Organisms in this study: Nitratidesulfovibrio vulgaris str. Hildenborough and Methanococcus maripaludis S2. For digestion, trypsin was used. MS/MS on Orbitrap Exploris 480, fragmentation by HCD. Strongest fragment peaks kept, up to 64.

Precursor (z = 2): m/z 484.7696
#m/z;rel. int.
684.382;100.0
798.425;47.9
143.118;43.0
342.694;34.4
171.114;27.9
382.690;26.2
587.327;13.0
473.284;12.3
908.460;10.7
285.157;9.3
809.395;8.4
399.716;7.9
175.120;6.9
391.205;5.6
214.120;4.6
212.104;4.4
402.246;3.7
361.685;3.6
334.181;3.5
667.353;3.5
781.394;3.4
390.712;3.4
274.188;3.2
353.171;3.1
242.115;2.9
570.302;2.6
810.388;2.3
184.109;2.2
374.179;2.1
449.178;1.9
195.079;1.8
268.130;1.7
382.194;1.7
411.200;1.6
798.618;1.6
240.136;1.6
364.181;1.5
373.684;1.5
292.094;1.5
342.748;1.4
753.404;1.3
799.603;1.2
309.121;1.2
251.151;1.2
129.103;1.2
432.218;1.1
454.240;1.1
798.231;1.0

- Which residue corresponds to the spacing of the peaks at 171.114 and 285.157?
  For a gap of 114.043, the match is asparagine (N), with residue mass 114.043.

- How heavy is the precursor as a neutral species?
  First m/z − 1.00728, then × 2: 967.525 Da.

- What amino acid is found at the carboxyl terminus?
  Arginine, i.e. R.

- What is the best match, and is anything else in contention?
  AVNPNAQVR (confidence 99%)

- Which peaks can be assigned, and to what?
  143.118,a2
171.114,b2
175.120,y1
184.109,internal NP-28
212.104,internal NP
214.120,internal VN
268.130,b3-17
274.188,y2
285.157,b3
334.181,y6-17^2
342.694,y6^2
391.205,y7-17^2
399.716,y7^2
402.246,y3
411.200,internal PNAQ
473.284,y4
570.302,y5-17
587.327,y5
667.353,y6-17
684.382,y6
781.394,y7-17
798.425,y7

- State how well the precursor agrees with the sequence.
  Theory gives m/z 484.7672; the error is then +4.9 ppm.

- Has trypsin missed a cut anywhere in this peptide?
  Missed cleavages: none.